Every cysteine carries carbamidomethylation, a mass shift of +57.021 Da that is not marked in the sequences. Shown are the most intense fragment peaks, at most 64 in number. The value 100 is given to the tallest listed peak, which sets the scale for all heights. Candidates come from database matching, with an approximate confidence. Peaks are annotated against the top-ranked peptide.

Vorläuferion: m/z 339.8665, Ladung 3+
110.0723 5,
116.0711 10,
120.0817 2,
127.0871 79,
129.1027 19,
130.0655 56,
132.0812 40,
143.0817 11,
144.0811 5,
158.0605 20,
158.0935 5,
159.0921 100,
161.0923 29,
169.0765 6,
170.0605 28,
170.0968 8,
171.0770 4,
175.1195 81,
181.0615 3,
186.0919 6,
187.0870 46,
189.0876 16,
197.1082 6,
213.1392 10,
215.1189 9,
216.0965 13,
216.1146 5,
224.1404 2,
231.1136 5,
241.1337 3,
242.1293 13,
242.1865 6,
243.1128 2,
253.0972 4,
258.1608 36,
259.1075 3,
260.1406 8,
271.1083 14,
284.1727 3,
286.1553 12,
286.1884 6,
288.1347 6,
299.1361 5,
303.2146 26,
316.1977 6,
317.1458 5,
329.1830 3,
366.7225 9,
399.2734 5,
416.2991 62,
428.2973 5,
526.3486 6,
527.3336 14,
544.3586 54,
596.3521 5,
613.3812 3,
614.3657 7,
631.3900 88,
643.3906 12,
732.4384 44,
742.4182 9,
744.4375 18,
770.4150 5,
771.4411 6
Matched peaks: 175.1195 y1+ +R | 303.2146 y2+ +K | 416.2991 y3+ +L | 544.3586 y4+ +Q | 631.3900 y5+ +S | 316.1977 y5++ | 732.4384 y6+ +T | 366.7225 y6++ | 286.1553 b2+ +VW | 158.0935 y1-NH3+ | 286.1884 y2-NH3+ | 399.2734 y3-NH3+ | 526.3486 y4-H2O+ | 527.3336 y4-NH3+ | 613.3812 y5-H2O+ | 614.3657 y5-NH3+ | 258.1608 a2+ | 161.0923 internal TS-CO | 171.0770 internal TS-H2O | 189.0876 internal TS | 216.0965 internal SQ | 242.1865 internal LK | 260.1406 internal WT-CO | 288.1347 internal WT | 299.1361 internal TSQ-H2O | 317.1458 internal TSQ | 329.1830 internal SQL | 159.0921 W immonium
Top hit: VWTSQLKR, probability 0.99
Chemical formula: C46H76N14O12 | Monoisotopic mass: 1016.5767 Da | Precursor mass error: +0.9 ppm | Share of listed intensity explained: 58% | Cleavages seen: 6 of 7 | From protein: 6-phosphofructo-2-kinase/fructose-2,6-bisphosphatase 2 (PFKFB2, O60825) | Protein positions: 299-306 | Residues the ladder does not order: V1-W2

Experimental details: Taxon: Homo sapiens. Digested with trypsin. Ion dissociation was performed by HCD.